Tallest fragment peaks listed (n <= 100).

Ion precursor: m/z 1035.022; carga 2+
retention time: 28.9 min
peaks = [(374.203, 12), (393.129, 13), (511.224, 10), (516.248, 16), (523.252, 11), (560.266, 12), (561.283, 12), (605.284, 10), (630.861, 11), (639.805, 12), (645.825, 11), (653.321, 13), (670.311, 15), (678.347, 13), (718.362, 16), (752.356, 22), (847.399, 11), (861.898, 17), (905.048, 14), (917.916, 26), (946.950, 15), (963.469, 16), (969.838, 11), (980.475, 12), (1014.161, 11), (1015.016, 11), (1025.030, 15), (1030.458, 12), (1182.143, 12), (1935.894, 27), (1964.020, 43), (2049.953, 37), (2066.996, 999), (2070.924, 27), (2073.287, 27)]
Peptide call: [+57.0215]-SLLDEHHISYVIDEDVK
Posterior probability: 15%
Could also be: SLLDEH[+57.0215]HISYVIDEDVK, probability 15%
The peaks do not settle the modification site.
Precursor neutral mass: 2068.029 Da
Peak annotations, assuming the first: y5 at 605.284, y6 at 718.362, b6 at 752.356, y8-NH3 at 963.469, y8 at 980.475

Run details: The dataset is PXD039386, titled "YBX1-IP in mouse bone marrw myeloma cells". Sample organism: Mus musculus. Sample conditions: material: bone marrow myeloma cells; treatment: immunoprecipitation with anti-YBX1 antibody; extract: YBX1 immunoprecipitate, in-gel trypsin digest. Digestion was done with trypsin. Fragmentation: CID; instrument: Q Exactive HF.